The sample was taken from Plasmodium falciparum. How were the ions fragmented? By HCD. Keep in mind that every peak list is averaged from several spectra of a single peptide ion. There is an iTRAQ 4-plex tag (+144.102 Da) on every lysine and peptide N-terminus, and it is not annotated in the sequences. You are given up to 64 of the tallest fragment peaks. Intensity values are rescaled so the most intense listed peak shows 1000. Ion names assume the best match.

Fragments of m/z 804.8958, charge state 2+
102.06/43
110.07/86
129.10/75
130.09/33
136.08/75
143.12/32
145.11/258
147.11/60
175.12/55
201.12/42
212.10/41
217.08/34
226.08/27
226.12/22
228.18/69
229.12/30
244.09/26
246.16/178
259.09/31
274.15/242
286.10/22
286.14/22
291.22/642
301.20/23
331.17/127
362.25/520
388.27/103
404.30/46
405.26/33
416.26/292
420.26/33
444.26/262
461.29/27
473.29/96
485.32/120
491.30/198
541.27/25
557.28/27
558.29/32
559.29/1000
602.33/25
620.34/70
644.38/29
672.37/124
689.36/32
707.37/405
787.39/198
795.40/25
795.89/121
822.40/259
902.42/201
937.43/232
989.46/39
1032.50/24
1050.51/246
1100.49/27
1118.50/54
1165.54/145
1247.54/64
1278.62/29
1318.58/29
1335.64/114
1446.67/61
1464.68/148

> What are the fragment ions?
291.22: y1 +K | 362.25: y2 +A | 491.30: y3 +E | 620.34: y4 +E | 707.37: y5 +S | 822.40: y6 +D | 937.43: y7 +D | 1050.51: y8 +I | 1165.54: y9 +D | 1278.62: y10 +L | 1335.64: y11 +G | 274.15: b1 +E | 331.17: b2 +G | 444.26: b3 +L | 559.29: b4 +D | 672.37: b5 +I | 787.39: b6 +D | 902.42: b7 +D | 989.46: b8 +S | 1118.50: b9 +E | 1247.54: b10 +E | 1318.58: b11 +A | 473.29: y3-H2O | 602.33: y4-H2O | 689.36: y5-H2O | 1032.50: y8-H2O | 541.27: b4-H2O | 1100.49: b9-H2O | 246.16: a1 | 416.26: a3 | 644.38: a5 | 795.89: p-H2O 2+ | 201.12: internal-LD-CO | 217.08: internal-SE | 229.12: internal-LD | 259.09: internal-EE | 286.14: internal-GLD | 102.06: imm. E | 145.11: intact tag

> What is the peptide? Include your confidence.
EGLDIDDSEEAK [confident, 99%]